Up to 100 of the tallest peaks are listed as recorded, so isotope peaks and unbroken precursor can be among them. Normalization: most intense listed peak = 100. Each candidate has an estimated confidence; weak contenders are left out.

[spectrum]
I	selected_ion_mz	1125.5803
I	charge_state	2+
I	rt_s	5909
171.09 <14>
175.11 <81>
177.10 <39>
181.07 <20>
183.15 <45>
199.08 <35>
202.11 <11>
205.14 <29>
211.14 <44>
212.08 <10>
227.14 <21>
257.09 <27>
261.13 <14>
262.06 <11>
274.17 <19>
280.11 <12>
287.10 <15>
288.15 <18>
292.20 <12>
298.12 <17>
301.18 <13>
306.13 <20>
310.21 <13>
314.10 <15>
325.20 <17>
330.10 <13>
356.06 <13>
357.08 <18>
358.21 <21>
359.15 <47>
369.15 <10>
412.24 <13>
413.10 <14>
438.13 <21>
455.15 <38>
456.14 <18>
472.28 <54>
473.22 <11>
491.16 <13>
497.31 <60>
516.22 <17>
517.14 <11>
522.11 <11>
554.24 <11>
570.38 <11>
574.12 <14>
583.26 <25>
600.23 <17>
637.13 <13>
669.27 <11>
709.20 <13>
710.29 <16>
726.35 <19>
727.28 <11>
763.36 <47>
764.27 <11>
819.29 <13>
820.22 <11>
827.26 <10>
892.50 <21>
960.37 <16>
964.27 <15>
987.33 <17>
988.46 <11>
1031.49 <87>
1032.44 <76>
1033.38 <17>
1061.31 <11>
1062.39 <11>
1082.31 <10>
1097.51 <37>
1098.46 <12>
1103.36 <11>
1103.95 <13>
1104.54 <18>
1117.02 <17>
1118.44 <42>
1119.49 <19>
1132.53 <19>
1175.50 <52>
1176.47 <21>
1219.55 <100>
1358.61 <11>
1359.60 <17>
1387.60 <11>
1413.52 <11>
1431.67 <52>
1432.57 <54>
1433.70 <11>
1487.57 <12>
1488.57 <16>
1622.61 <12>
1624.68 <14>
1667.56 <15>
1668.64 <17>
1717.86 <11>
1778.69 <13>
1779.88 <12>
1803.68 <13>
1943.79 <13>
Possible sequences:
  GFTPLFRPDTPEEYKPTVR (very high, 99%)
Modifications: none; Elemental formula: C104H156N26O30; Precursor mass error: -0.9 ppm; Matched intensity: 41%; Bonds covered: 13 of 18; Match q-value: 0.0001; Protein's organism: Escherichia coli; Stretches of unproven order: P4-L5, F6-R7, P8-D9, P11-E12, P16-T17
Assigned peaks:
- 1219.55: y10
- 1031.49: b9
- 175.11: y1
- 1432.57: y12 M+1
- 472.28: y4
- 1431.67: y12
- 763.36: y6
- 1118.44: y9
- 177.10: a2
- 1097.51: y18(2+)
- 205.14: b2
- 257.09: y2-17
- 892.50: y7
- 358.21: y3-17
- 306.13: b3
- 1119.49: y9 M+1
- 274.17: y2
- 1132.53: b10
- 1104.54: a10
- 288.15: b3-18
- 516.22: b5
- 600.23: y5
- 819.29: b7
- 1487.57: b13
- 1717.86: y14-17
- 764.27: y6 M+1
- 473.22: y4 M+1
- 1358.61: b12

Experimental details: Sample from Escherichia coli. Sample details: material: cells. Proteins were cut into peptides with trypsin. Acquired on Orbitrap Fusion Lumos. The fragment scans are low resolution (about ±0.5 m/z).